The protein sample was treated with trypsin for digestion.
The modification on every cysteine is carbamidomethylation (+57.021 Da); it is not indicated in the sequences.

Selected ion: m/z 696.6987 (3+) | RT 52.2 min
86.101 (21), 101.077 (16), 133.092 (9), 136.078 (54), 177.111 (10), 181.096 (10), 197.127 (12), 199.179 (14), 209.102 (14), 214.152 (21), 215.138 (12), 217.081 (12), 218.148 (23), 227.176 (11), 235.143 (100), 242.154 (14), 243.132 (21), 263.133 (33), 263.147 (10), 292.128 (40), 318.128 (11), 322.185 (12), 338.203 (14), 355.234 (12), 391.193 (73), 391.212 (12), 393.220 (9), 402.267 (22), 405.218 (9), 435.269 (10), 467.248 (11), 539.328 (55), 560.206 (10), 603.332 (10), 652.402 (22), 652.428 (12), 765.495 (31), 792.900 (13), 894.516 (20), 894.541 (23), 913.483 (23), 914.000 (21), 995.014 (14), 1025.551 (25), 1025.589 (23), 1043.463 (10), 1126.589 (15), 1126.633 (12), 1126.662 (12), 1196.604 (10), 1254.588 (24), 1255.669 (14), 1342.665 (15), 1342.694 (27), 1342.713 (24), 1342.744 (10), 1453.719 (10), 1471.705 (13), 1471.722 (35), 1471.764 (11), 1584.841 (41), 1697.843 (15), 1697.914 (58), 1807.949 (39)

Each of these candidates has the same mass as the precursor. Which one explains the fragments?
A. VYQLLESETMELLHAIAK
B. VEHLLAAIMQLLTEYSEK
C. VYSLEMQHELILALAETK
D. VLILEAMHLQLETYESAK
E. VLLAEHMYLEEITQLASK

VYQLLESETMELLHAIAK, choice A.

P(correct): 99%
Peak labels:
218.148 → y2
402.267 → y4
539.328 → y5
652.402 → y6
765.495 → y7
894.541 → y8
1025.589 → y9
1126.633 → y10
1255.669 → y11
1342.694 → y12
1471.764 → y13
1584.841 → y14
1697.914 → y15
913.483 → y16(2+)
995.014 → y17(2+)
391.193 → b3
1453.719 → y13-H2O
1807.949 → y16-H2O
235.143 → a2
199.179 → internal LL-CO
209.102 → internal HA
215.138 → internal LE-CO
217.081 → internal ES
227.176 → internal LL
243.132 → internal LE
292.128 → internal YQ
318.128 → internal SET
322.185 → internal LHA
355.234 → internal QLL
393.220 → internal HAIA
435.269 → internal LLHA
136.078 → Imm-Y